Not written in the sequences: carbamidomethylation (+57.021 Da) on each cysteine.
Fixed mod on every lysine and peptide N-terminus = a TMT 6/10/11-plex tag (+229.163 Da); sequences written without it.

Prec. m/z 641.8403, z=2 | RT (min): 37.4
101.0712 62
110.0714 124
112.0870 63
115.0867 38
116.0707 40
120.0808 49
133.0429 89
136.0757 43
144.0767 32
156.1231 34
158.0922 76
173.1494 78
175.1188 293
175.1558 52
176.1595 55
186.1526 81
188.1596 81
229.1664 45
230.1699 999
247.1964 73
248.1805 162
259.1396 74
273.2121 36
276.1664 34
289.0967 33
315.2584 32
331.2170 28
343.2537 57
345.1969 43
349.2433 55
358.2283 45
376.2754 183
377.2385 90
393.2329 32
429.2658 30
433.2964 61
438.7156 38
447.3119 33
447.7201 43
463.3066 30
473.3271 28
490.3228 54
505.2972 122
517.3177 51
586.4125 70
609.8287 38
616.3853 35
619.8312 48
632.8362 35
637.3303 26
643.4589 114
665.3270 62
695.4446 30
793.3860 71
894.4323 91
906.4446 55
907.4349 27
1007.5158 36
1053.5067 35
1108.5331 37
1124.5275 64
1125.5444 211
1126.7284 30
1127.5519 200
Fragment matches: 175.1188 [y1]; 276.1664 [y2]; 906.4446 [y7]; 377.2385 [b1]; 505.2972 [b2]; 665.3270 [b3]; 793.3860 [b4]; 894.4323 [b5]; 1007.5158 [b6]; 158.0922 [y1-17]; 259.1396 [y2-17]; 349.2433 [a1]; 637.3303 [a3]; 632.8362 [parent-18^2]; 101.0712 [immonium Q]; 112.0870 [immonium R-17]; 120.0808 [immonium F]; 133.0429 [immonium C(cam)]; 230.1699 [tag ion]
Interpretation: FQCQTLTR
How sure: 99%
Theoretical neutral mass: 1281.6702 Da | Mass error: -3.3 ppm | Bond coverage: 7 of 7 | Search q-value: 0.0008 | Neutral mass: 1281.666 Da | Order not shown by the fragments: none

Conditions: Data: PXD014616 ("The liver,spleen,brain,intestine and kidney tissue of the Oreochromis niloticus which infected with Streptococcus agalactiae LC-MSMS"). The sample derives from Oreochromis niloticus niloticus. Digested with trypsin. MS2 spectra: HCD, acquired on Q Exactive.